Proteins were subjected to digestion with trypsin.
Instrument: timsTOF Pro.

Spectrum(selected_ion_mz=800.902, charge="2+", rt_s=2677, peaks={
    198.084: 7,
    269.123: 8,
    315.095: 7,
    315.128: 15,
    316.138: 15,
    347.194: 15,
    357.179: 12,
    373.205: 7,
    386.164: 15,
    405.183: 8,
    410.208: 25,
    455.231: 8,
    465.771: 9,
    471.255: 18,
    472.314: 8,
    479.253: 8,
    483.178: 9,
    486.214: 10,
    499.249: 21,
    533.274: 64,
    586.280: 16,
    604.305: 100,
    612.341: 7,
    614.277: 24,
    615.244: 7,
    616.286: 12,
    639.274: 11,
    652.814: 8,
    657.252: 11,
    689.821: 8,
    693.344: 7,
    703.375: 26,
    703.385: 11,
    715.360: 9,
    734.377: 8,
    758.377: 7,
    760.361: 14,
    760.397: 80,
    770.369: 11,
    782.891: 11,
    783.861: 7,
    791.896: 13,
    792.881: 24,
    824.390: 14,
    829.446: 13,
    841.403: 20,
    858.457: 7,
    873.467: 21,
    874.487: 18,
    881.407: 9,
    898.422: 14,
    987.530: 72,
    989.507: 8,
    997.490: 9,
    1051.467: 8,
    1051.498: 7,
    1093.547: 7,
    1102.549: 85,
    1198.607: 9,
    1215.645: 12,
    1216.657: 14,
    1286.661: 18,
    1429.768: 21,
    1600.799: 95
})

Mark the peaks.
347.19 [y3 +EAK], 533.27 [y4 +W], 604.31 [y5 +A], 703.38 [y6 +V], 760.40 [y7 +G], 873.47 [y8 +L], 987.53 [y9 +N], 1102.55 [y10 +D], 1215.65 [y11 +L], 1286.66 [y12 +A], 315.13 [b4], 386.16 [b5 +A], 499.25 [b6 +L], 614.28 [b7 +D], 841.40 [b9 +NL], 898.42 [b10 +G], 997.49 [b11 +V], 1198.61 [y11-NH3], 881.41 [b10-NH3], 1051.50 [b12-NH3], 471.26 [a6], 586.28 [a7], 791.90 [p-H2O 2+], 1600.80 [p], 1216.66 [y11 M+1]

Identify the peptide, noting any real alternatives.
GAADALDNLGVAWEAK, near certain

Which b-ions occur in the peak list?
b4, b5, b6, b7, b9, b10 and b11.